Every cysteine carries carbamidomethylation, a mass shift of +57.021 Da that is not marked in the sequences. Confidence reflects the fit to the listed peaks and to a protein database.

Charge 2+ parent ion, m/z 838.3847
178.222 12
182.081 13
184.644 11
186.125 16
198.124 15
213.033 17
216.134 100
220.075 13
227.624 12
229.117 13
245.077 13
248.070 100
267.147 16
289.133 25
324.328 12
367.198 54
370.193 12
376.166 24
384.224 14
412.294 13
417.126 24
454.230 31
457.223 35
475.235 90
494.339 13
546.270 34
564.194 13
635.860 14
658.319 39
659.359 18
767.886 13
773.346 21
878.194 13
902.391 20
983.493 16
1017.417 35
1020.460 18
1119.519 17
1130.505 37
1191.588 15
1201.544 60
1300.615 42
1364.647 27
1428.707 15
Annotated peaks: 182.081: y1, 367.198: y3, 454.230: y4, 658.319: y6, 773.346: y7, 902.391: y8, 1017.417: y9, 1130.505: y10, 1201.544: y11, 1300.615: y12, 1428.707: y13, 248.070: b2, 376.166: b3, 475.235: b4, 546.270: b5, 659.359: b6, 457.223: b4-H2O, 220.075: a2, 186.125: int KG, 198.124: int SK-H2O, 216.134: int SK, 229.117: int ID, 245.077: int DE, 289.133: int CK, 412.294: int KVAI, 417.126: int DEDG
Leading candidate: SCKVAIDEDGFSKGY
Probability correct: 99%
PTMs: only the fixed ones
Mass error: -0.7 ppm
Precursor neutral mass: 1674.755 Da
Residues whose order the peaks leave open: S1-C2, G10-F11, K13-G14

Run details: The sample was obtained from Caenorhabditis elegans. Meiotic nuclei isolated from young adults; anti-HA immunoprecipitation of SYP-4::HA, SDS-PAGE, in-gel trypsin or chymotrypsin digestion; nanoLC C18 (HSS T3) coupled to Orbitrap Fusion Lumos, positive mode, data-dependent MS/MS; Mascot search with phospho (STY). Recorded for this sample: strain: syp-4::ha(ie29); gfp::cosa-1(meIs8); genotype: HA-tagged SYP-4, GFP-tagged COSA-1; material: meiotic nuclei from germline; time: young adult (48 hours after L1); medium: peptone-enriched nematode growth medium with E. coli OP50; treatment: bait: anti-HA antibody (SYP-4::HA); extract: anti-HA immunoprecipitation, in-gel digestion. Proteolytic enzyme: chymotrypsin.